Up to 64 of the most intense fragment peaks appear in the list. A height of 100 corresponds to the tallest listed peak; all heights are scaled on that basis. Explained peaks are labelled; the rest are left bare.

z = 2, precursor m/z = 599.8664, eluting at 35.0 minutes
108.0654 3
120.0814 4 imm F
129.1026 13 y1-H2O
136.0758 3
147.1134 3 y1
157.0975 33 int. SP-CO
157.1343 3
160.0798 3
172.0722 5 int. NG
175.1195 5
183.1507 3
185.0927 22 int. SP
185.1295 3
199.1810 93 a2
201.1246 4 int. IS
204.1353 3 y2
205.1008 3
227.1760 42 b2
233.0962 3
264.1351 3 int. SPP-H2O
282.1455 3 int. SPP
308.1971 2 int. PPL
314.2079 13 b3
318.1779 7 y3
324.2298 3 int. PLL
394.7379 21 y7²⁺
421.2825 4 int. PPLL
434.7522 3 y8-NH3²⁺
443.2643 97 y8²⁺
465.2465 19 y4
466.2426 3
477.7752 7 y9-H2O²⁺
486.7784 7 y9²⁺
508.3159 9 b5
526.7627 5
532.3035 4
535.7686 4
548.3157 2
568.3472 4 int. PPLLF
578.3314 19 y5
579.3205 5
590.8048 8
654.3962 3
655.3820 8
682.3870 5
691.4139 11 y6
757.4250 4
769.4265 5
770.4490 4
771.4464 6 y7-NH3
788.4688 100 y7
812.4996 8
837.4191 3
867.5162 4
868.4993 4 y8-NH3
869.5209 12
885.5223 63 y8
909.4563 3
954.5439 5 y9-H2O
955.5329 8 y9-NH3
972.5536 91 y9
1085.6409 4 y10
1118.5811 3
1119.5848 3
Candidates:
1. LISPPLLFNGK: near certain
Modifications: none
Theoretical neutral mass: 1197.7121 Da
Explained intensity: 85%
From protein: Modulator of DNA gyrase (MMP1525, Q6LX28)
Position in protein: 407-417
Organism: Methanococcus maripaludis
Precursor neutral mass: 1197.718 Da
Order not shown by the fragments: none

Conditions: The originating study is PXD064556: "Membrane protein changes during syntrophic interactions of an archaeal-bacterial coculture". Species listed for the study: Nitratidesulfovibrio vulgaris str. Hildenborough and Methanococcus maripaludis S2. Experimental condition: treatment: monoculture; material: whole cells; medium: CCMA medium, anaerobic, 37 °C; time: stationary phase. enzyme=trypsin. Fragment spectra were generated by HCD and measured on Orbitrap Exploris 480.